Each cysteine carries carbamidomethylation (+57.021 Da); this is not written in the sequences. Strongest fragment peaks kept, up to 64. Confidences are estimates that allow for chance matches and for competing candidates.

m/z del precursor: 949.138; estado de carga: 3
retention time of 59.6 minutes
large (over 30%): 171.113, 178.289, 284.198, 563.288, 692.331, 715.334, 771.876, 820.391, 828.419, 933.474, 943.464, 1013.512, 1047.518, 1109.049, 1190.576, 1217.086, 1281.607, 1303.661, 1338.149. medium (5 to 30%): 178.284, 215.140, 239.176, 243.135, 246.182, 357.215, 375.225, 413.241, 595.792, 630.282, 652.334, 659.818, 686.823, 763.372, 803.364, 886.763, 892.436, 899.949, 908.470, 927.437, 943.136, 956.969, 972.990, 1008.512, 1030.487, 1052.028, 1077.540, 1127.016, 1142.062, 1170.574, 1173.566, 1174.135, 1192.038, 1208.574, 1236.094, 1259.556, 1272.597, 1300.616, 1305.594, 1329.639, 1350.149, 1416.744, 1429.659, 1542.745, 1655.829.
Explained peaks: 171.113 (b2), 215.140 (int(IE-CO)), 243.135 (int(IE)), 246.182 (y2), 284.198 (b3), 357.215 (y3-H2O), 375.225 (y3), 413.241 (b4), 563.288 (y5), 595.792 (y10^2), 652.334 (y11^2), 692.331 (y6), 715.334 (b13^2), 771.876 (b14^2), 803.364 (y7-NH3), 820.391 (y7), 828.419 (b15^2), 892.436 (y23^3), 899.949 (b16^2), 908.470 (y15^2), 933.474 (y8), 943.136 (prec-H2O^3), 943.464 (prec-NH3^3), 956.969 (b17^2), 972.990 (y16^2), 1008.512 (y17^2), 1013.512 (b18^2), 1047.518 (y9), 1052.028 (y18^2), 1077.540 (b19^2), 1109.049 (y19^2), 1142.062 (b20^2), 1170.574 (b21^2), 1173.566 (y20^2), 1190.576 (y10), 1208.574 (y21-NH3^2), 1217.086 (y21^2), 1236.094 (b22^2), 1272.597 (y22-H2O^2), 1281.607 (y22^2), 1300.616 (b23^2), 1303.661 (y11), 1329.639 (y23-NH3^2), 1338.149 (y23^2), 1350.149 (b24^2), 1416.744 (y12), 1429.659 (b13), 1542.745 (b14), 1655.829 (b15)
Assignment: AVIESENSAERDQLLE[Methyl]NLQEGMEVK, 90%
Mods: methylation on E16
Chemical formula: C118H197N33O46S
Theoretical neutral mass: 2844.3811 Da
Intensity explained: 88%
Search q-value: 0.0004
Order not fixed by the main ion series: A1-V2, R11-Q13

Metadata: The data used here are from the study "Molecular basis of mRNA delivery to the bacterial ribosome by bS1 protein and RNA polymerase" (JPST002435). This one is from Escherichia coli. Conditions of this sample: fraction: peptide SEC fraction 7. The proteins underwent trypsin digestion. These are HCD spectra acquired on Orbitrap Fusion Lumos.